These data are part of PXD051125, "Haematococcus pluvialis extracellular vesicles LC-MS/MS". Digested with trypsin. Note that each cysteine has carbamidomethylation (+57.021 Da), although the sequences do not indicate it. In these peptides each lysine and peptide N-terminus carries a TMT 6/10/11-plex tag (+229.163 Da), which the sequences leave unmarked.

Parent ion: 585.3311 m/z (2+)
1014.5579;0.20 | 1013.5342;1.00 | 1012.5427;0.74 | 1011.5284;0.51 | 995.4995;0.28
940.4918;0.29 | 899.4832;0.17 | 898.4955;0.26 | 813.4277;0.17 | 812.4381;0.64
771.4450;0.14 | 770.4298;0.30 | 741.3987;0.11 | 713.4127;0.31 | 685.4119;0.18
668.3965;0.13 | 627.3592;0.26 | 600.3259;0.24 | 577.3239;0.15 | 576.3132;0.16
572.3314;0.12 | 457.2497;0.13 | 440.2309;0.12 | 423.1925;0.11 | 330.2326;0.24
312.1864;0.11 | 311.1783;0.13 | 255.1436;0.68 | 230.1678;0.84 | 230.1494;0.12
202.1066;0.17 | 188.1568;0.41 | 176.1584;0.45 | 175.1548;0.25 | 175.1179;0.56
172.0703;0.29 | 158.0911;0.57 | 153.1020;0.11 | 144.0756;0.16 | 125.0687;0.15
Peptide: QANGLGQPR
Match confidence: secure, 99%
Also possible: nothing close
Mods: only the fixed ones
Calculated mass: 1168.6516 Da
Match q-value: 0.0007
Precursor neutral mass: 1168.648 Da
Residues whose order the peaks leave open: none
Ion assignments: y1 (175.1179), y4 (457.2497), y6 (627.3592), y7 (741.3987), y8 (812.4381), b4 (600.3259), b5 (713.4127), b6 (770.4298), b7 (898.4955), y1-NH3 (158.0911), y2-NH3 (255.1436), y4-NH3 (440.2309), a1 (330.2326), a4 (572.3314), cleaved tag (230.1678)